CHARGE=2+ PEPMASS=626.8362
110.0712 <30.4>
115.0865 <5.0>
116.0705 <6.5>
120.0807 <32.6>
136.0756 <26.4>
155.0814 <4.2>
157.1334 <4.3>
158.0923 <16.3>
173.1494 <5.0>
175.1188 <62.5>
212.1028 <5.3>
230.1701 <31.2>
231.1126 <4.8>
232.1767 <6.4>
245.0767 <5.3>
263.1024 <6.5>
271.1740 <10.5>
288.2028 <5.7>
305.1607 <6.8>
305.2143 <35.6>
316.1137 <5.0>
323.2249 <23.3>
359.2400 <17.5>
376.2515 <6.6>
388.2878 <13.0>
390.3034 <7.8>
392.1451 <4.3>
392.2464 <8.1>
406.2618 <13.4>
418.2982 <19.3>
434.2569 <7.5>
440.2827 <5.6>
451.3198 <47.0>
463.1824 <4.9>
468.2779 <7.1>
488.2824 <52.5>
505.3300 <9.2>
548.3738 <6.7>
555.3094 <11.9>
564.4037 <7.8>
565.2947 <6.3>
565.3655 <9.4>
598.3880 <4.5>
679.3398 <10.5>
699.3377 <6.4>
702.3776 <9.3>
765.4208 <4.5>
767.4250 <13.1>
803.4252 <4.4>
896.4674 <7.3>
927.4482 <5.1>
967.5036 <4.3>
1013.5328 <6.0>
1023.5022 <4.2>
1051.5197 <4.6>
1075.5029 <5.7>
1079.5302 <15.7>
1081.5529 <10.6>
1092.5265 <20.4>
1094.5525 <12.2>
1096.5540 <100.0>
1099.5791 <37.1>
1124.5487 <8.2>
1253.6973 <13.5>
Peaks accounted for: 120.0807 -> immonium F, 136.0756 -> immonium Y, 158.0923 -> y1-NH3, 175.1188 -> y1, 305.1607 -> y2-NH3, 305.2143 -> tag ion, 392.2464 -> b1, 555.3094 -> b2, 702.3776 -> b3, 803.4252 -> b4
Likeliest peptide: [+304.2071]-SYFTQFR
Confidence: 0.95
Modifications: a TMTpro tag on the N-terminus; Monoisotopic mass: 1251.6573 Da; Mass error: +0.5 ppm; Bonds covered: 5 of 6; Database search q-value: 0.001; Protein: PX domain-containing protein kinase-like protein (Pxk, Q8BX57); Order not shown by the fragments: Q5-F6

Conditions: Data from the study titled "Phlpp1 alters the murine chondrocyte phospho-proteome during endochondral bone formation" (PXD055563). The sample derives from Mus musculus. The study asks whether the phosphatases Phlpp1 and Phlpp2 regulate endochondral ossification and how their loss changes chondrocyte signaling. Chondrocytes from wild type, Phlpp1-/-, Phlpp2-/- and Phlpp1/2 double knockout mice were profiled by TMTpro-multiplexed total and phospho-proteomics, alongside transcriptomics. Sample conditions: material: chondrocytes; extract: total protein (unenriched); fraction: 12. The peptides result from digestion with trypsin. Note that the instrument was Orbitrap Fusion Lumos.